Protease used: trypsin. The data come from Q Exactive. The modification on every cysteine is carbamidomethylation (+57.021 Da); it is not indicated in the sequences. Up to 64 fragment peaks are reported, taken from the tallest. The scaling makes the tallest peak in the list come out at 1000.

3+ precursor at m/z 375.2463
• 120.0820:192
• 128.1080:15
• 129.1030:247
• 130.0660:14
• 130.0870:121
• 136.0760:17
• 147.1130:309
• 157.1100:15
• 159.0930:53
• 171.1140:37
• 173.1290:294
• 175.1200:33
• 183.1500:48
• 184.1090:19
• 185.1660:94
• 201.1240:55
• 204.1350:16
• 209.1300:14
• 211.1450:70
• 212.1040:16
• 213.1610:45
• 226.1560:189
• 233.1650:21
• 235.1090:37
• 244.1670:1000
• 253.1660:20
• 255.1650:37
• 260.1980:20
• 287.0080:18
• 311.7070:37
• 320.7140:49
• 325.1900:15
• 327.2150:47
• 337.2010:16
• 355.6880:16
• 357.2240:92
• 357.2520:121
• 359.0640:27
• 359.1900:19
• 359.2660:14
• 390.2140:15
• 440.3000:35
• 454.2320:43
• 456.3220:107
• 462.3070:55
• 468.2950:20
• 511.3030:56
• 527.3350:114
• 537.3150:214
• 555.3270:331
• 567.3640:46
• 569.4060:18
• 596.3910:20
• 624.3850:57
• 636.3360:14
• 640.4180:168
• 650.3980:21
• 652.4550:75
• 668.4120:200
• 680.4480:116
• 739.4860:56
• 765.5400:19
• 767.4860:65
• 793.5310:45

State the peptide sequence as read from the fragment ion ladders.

Since the precursor at m/z 375.2463 has charge 3+, its neutral mass is 1122.717 Da.

From the C-terminus, the y series, with water plus one proton (19.018) as its origin:
y1 147.1130: +128.0952 = K
y2 244.1670: +97.0540 = P
y3 357.2520: +113.0850 = L/I
y4 456.3220: +99.0700 = V
y5 569.4060: +113.0840 = L/I
From: last y ion; to: whole peptide (MH+); difference: 554.32 = unidentified residues

Beginning at a proton (1.007), read the b ions from the N-terminus:
b2 201.1240: +200.1167 = maybe L/I + S, or T + V; order not shown
b3 357.2240: +156.1000 = R
b5 555.3270: +198.1030 = maybe P + T; order not shown
b6 668.4120: +113.0850 = L/I
b7 767.4860: +99.0740 = V
Taking water and the last b ion from MH+ leaves 338.23 = unidentified residues

Putting the steps together: <gap 200.1167>R<gap 198.1030>LVLPK. This is not a full sequence. Any L could be I.

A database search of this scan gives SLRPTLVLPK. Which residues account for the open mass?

Gap 200.1167 -> SL (200.116)
Gap 198.1030 -> PT (198.100)
The peptide's calculated mass is 1122.712 Da.

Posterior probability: 99%
Matched peaks:
y1-H2O+ 129.1030
y1-NH3+ 130.0870
y1+ 147.1130
a2+ 173.1290
LP-CO internal 183.1500
LV-CO internal 185.1660
b2+ 201.1240
LP internal 211.1450
LV internal 213.1610
y2-H2O+ 226.1560
y2+ 244.1670
y6-NH3++ 327.2150
b3+ 357.2240
y3+ 357.2520
y4+ 456.3220
y8++ 462.3070
LRPT internal 468.2950
a5+ 527.3350
b5-H2O+ 537.3150
b5+ 555.3270
y5+ 569.4060
a6+ 640.4180
b6-H2O+ 650.3980
b6+ 668.4120
a7+ 739.4860
b7+ 767.4860